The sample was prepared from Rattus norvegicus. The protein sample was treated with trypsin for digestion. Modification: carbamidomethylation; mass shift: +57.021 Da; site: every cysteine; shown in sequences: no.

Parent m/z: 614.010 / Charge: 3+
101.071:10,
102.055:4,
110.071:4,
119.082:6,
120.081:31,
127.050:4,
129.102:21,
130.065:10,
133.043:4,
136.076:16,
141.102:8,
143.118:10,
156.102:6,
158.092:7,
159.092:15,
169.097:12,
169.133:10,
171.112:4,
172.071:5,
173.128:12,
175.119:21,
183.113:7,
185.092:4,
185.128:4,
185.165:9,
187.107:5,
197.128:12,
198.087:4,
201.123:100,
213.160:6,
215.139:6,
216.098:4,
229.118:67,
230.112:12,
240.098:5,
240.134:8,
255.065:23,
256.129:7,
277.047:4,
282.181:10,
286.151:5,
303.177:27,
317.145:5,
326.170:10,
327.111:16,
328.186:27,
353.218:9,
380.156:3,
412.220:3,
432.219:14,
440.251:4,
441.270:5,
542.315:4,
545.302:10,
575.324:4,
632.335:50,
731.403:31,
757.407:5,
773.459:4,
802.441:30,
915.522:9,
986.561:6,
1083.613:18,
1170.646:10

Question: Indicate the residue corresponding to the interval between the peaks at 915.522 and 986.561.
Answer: The peaks are 71.039 apart, matching alanine (A) with residue mass 71.037.

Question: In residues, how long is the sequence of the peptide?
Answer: Residues: 17.

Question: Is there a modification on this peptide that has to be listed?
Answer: Nope.

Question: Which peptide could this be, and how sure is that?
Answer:
1. DIVLTQSPALAVSLEQR, probability 0.99

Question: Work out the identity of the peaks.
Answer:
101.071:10 immonium Q,
102.055:4 immonium E,
110.071:4 ?,
119.082:6 ?,
120.081:31 ?,
127.050:4 ?,
129.102:21 ?,
130.065:10 ?,
133.043:4 ?,
136.076:16 ?,
141.102:8 internal PA-CO,
143.118:10 internal AV-CO,
156.102:6 ?,
158.092:7 y1-NH3,
159.092:15 ?,
169.097:12 internal PA,
169.133:10 ?,
171.112:4 internal AV,
172.071:5 ?,
173.128:12 ?,
175.119:21 y1,
183.113:7 ?,
185.092:4 internal SP,
185.128:4 internal AL,
185.165:9 internal IV-CO,
187.107:5 internal VS,
197.128:12 internal LT-H2O,
198.087:4 internal QS-H2O,
201.123:100 a2,
213.160:6 internal IV,
215.139:6 internal LT,
216.098:4 internal QS,
229.118:67 b2,
230.112:12 internal TQ,
240.098:5 ?,
240.134:8 ?,
255.065:23 ?,
256.129:7 internal SPA,
277.047:4 ?,
282.181:10 internal PAL,
286.151:5 y2-NH3,
303.177:27 y2,
317.145:5 internal TQS,
326.170:10 ?,
327.111:16 ?,
328.186:27 b3,
353.218:9 internal PALA,
380.156:3 ?,
412.220:3 ?,
432.219:14 y3,
440.251:4 ?,
441.270:5 b4,
542.315:4 b5,
545.302:10 y4,
575.324:4 ?,
632.335:50 y5,
731.403:31 y6,
757.407:5 b7,
773.459:4 ?,
802.441:30 y7,
915.522:9 y8,
986.561:6 y9,
1083.613:18 y10,
1170.646:10 y11

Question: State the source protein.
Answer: Immunoglobulin kappa variable like 14 (Igkvl11, F1LUS1), residues 1 to 17.

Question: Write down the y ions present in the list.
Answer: y1, y2, y3, y4, y5, y6, y7, y8, y9, y10 and y11.

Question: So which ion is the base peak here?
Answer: Ion: a2. m/z: 201.123. Corresponds to the first 2 residues (DI), charge 1+, minus CO.